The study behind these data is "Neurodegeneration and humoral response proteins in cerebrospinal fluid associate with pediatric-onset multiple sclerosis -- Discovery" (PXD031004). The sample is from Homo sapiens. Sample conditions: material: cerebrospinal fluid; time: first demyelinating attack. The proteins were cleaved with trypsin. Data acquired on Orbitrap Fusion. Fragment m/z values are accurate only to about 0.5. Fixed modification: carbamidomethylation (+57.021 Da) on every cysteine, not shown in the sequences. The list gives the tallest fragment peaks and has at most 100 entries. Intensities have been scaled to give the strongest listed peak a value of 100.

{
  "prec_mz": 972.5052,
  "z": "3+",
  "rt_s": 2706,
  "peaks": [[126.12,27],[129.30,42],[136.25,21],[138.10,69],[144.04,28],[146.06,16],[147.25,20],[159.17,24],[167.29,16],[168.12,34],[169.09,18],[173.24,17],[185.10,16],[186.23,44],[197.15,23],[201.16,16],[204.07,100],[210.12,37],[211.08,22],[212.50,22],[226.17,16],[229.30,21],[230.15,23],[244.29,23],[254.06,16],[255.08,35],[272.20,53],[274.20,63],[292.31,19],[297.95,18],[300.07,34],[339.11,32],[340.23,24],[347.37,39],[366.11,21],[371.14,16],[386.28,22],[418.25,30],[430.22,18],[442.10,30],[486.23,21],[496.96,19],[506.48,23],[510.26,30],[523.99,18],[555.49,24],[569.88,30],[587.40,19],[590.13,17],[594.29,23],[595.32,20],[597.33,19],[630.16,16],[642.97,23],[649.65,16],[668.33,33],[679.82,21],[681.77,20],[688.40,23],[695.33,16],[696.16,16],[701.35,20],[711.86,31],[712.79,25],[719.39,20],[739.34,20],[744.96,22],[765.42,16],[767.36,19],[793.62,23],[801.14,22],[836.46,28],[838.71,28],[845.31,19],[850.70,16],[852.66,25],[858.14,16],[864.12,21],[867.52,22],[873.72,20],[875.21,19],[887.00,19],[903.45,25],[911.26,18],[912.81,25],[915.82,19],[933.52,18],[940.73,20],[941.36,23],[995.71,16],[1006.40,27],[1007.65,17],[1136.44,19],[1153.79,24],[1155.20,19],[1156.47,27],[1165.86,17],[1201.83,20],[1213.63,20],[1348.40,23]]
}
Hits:
  WITKQQNAQGGFSSTQDTVVALHALSK	99%
Elemental formula: C128H203N37O41; Monoisotopic mass: 2914.4937 Da; Mass error: +0.0 ppm; Bond coverage: 9 of 26; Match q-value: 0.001; Organism: Homo sapiens; Precursor neutral mass: 2914.494 Da; Order not fixed by the main ion series: W1-I2, T3-G11, F12-Q16, D17-V20, L25-S26
Peak annotations: 147.25 (y1); 159.17 (immonium W); 272.20 (a2); 300.07 (b2); 347.37 (y3); 418.25 (y4); 555.49 (y5); 668.33 (y6); 739.34 (y7); 767.36 (b14(2+) or b6-H2O); 852.66 (y16(2+)); 1153.79 (y11)